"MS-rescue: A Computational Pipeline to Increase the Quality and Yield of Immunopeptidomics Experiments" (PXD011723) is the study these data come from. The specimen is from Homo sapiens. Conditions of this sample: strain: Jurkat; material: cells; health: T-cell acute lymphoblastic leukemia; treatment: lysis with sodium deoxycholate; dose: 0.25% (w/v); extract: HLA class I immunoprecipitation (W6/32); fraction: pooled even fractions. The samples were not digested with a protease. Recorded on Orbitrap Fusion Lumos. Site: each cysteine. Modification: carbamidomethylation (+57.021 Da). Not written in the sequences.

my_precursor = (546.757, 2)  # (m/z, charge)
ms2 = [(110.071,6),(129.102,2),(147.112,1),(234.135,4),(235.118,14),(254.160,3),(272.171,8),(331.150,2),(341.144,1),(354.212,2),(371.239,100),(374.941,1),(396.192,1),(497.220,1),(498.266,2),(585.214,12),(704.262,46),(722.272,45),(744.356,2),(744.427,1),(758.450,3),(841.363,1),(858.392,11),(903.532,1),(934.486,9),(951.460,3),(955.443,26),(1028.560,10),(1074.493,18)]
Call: HPNEEDPRV
Confidence in the match: secure
Mods: none | Chemical formula: C45H69N15O17 | Intensity explained: 81% | Protein: E3 ubiquitin-protein ligase UBR2 (UBR2, Q8IWV8) | Position in protein: 1320-1328 | Taxon: Homo sapiens
Peak assignments: 110.07 immonium H, 235.12 b2, 254.16 PR internal, 331.15 b3-18, 341.14 PNE internal, 354.21 y3-17, 371.24 y3, 585.21 PNEED internal, 704.26 b6-18, 722.27 b6, 744.36 y6, 841.36 y7-17, 858.39 y7, 955.44 y8